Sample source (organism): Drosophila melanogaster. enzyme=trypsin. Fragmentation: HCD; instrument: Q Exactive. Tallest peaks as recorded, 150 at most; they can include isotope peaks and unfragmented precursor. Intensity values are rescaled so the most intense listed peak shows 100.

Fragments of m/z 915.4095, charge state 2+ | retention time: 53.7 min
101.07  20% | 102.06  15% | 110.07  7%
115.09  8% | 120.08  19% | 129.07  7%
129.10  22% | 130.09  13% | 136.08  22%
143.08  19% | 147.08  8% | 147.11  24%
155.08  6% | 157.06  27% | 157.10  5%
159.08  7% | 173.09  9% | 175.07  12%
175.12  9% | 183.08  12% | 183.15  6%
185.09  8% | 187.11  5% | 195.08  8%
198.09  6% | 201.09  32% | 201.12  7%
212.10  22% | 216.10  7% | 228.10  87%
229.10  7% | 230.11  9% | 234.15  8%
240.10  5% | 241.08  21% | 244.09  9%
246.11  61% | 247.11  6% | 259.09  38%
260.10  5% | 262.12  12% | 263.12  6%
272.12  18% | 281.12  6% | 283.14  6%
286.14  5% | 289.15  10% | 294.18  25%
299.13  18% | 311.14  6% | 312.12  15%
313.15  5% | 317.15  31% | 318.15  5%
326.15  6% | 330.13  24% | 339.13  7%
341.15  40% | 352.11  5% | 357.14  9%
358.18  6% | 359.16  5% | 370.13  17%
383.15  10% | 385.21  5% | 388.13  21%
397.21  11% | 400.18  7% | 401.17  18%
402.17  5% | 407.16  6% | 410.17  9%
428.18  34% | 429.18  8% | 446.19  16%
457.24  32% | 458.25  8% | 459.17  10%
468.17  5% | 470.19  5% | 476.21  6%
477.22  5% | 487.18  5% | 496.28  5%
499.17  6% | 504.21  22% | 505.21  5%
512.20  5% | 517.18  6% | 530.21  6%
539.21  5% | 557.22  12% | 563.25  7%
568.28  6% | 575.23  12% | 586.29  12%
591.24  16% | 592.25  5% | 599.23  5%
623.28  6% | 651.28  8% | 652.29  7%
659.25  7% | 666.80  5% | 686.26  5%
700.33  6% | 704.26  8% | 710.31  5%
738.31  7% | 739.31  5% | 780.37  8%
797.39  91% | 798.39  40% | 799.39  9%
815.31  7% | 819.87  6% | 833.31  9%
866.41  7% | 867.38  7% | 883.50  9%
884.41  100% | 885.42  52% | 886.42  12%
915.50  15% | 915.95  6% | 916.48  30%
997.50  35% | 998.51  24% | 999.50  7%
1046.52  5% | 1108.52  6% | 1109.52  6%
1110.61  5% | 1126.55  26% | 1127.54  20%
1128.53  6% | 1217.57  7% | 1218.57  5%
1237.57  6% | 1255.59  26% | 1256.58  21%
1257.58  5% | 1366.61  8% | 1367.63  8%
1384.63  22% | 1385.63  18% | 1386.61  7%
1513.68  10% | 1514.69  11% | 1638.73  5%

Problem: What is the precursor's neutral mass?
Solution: 1828.804 Da; that is (m/z − 1.00728) times 2.

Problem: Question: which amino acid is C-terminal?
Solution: Lysine [K].

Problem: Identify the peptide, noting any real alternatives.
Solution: SSAAEEEEISPNEYFK
Confidence: almost certain

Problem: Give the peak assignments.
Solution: y1 at 147.11 | y2 at 294.18 | y3 at 457.24 | y4 at 586.29 | y5 at 700.33 | y6 at 797.39 | y7 at 884.41 | y8 at 997.50 | y9 at 1126.55 | y10 at 1255.59 | y11 at 1384.63 | y12 at 1513.68 | b2 at 175.07 | b3 at 246.11 | b4 at 317.15 | b5 at 446.19 | b6 at 575.23 | b8 at 833.31 | y1-H2O at 129.10 | y1-NH3 at 130.09 | y4-H2O at 568.28 | y7-H2O at 866.41 | y7-NH3 at 867.38 | y9-H2O at 1108.52 | y9-NH3 at 1109.52 | y10-H2O at 1237.57 | y11-H2O at 1366.61 | y14-NH3 at 1638.73 | y14-NH3²⁺ at 819.87 | b2-H2O at 157.06 | b3-H2O at 228.10 | b4-H2O at 299.13 | b5-H2O at 428.18 | b6-H2O at 557.22 | b7-H2O at 686.26 | b8-H2O at 815.31 | a2 at 147.08 | a4 at 289.15 | int(AA-CO) at 115.09 | int(AA) at 143.08 | int(SP-CO) at 157.10 | int(SA) at 159.08 | int(AE-CO) at 173.09 | int(AE-H2O) at 183.08 | int(SP) at 185.09 | int(AE) at 201.09 | int(IS) at 201.12 | int(PN) at 212.10 | int(NE-CO) at 216.10 | int(SAA) at 230.11 | int(EE-H2O) at 241.08 | int(NE) at 244.09 | int(EE) at 259.09 | int(AAE) at 272.12 | int(YF-CO) at 283.14 | int(YF) at 311.14 | int(AEE-H2O) at 312.12 | int(AEE) at 330.13 | int(PNE) at 341.15 | int(SAAE) at 359.16 | int(EEE-H2O) at 370.13 | int(EEE) at 388.13 | int(AAEE) at 401.17 | int(NEY) at 407.16 | int(AEEE) at 459.17 | int(PNEY) at 504.21 | int(EEEE) at 517.18 | int(PNEYF) at 651.28 | immonium E at 102.06 | immonium F at 120.08 | immonium Y at 136.08 | b3-H2O M+1 at 229.10 | b3 M+1 at 247.11 | int(EE) M+1 at 260.10 | b4 M+1 at 318.15 | int(AAEE) M+1 at 402.17 | b5-H2O M+1 at 429.18 | int(PNEY) M+1 at 505.21 | int(PNEYF) M+1 at 652.29 | y6 M+1 at 798.39 | y6 M+2 at 799.39 | y7 M+1 at 885.42 | y7 M+2 at 886.42 | y8 M+1 at 998.51 | y9 M+1 at 1127.54 | y10 M+1 at 1256.58 | y10 M+2 at 1257.58 | y11 M+1 at 1385.63 | y12 M+1 at 1514.69

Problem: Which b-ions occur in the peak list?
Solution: b2, b3, b4, b5, b6 and b8.

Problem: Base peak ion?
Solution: That's y7 at m/z 884.41, in other words the last 7 residues (SPNEYFK), charge 1+.

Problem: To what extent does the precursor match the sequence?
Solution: Calculation gives m/z 915.4074, hence an error of +2.3 ppm.